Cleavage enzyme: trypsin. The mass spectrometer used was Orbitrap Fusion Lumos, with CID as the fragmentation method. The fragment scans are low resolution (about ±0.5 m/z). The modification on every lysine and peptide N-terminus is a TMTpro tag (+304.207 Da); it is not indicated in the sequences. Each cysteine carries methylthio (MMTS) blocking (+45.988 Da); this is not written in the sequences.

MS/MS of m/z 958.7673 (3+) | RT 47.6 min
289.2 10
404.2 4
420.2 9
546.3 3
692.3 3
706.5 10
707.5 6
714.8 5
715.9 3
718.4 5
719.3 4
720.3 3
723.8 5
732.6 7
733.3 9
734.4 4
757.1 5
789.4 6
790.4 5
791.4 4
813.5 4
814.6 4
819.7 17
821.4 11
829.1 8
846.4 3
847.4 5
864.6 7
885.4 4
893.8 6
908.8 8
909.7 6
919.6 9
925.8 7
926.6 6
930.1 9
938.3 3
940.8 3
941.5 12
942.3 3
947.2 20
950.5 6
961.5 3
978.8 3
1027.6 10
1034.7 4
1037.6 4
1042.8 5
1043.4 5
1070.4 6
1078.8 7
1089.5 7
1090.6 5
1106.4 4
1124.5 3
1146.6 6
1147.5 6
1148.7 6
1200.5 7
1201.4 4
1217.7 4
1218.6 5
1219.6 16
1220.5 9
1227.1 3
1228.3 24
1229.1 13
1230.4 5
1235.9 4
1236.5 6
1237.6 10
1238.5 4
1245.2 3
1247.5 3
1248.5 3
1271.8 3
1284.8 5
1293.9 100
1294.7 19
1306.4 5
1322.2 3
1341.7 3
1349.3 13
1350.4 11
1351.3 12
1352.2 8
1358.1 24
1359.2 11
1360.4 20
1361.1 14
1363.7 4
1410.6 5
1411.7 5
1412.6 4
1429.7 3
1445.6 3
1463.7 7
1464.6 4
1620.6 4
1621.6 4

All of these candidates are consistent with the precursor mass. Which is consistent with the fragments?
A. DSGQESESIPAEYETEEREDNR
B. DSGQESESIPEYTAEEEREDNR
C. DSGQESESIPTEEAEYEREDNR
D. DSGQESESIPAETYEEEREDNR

Answer: B, DSGQESESIPEYTAEEEREDNR. Match counts for b and y ions: 17 for A, 22 for B, 17 for C and 17 for D.

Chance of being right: 99%
Peak assignments:
  289.2 y2
  404.2 y3
  1147.5 y9
  706.5 y11++
  919.6 y15++
  1027.6 y17++
  1228.3 y21++
  420.2 b1
  692.3 b4
  821.4 b5
  1037.6 b7
  1124.5 b8
  1237.6 b9
  1463.7 b11
  1293.9 b20++
  1106.4 b8-H2O
  1219.6 b9-H2O
  1238.5 b9 M+1
  1464.6 b11 M+1